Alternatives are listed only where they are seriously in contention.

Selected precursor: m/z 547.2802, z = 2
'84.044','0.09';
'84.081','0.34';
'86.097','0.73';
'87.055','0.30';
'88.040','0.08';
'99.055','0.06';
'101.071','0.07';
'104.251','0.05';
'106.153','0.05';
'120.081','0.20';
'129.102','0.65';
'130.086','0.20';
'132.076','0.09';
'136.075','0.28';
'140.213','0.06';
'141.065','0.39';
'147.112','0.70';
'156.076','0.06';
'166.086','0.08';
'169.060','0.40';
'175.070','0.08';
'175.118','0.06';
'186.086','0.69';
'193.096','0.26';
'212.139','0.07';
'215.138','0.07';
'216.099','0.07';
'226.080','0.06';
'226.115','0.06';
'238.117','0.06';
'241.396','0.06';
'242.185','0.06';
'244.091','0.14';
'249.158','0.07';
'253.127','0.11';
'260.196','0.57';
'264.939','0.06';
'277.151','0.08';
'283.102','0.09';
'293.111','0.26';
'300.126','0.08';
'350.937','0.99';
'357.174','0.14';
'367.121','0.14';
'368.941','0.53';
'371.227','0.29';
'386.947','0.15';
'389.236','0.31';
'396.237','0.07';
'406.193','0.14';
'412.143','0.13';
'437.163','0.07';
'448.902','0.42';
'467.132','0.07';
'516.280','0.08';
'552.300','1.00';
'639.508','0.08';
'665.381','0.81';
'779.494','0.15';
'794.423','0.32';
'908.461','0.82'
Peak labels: {"y4": 552.300, "y7": 908.461, "y5": 665.381, "imm(L/I)": 86.097, "y1": 147.112, "b2": 186.086, "y1-H2O": 129.102, "y2": 260.196, "b2-NH3": 169.060, "imm(K-NH3)": 84.081, "y6": 794.423, "y3": 389.236, "imm(N)": 87.055, "y3-H2O": 371.227, "imm(Y)": 136.075, "internal YE": 293.111, "y1-NH3": 130.086, "internal NE": 244.091, "internal ELY": 406.193, "internal NEL": 357.174, "b4-NH3": 412.143, "imm(E-H2O)": 84.044, "b3-NH3": 283.102, "internal LY": 277.151, "b3": 300.126, "internal LY-CO": 249.158, "y2-H2O": 242.185, "internal NE-H2O": 226.080}
Best candidate: ANNELYELK [99%]
Cleavages seen: 7 of 8
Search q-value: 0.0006
Protein: GRIP domain-containing protein (GSPATT00007625001, A0CI73)
Organism: Paramecium tetraurelia
Measured neutral mass: 1092.546 Da

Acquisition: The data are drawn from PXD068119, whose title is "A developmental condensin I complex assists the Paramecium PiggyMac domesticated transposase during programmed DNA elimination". Taxon: Paramecium tetraurelia. The protease used was trypsin. The measurements were made on timsTOF Pro 2.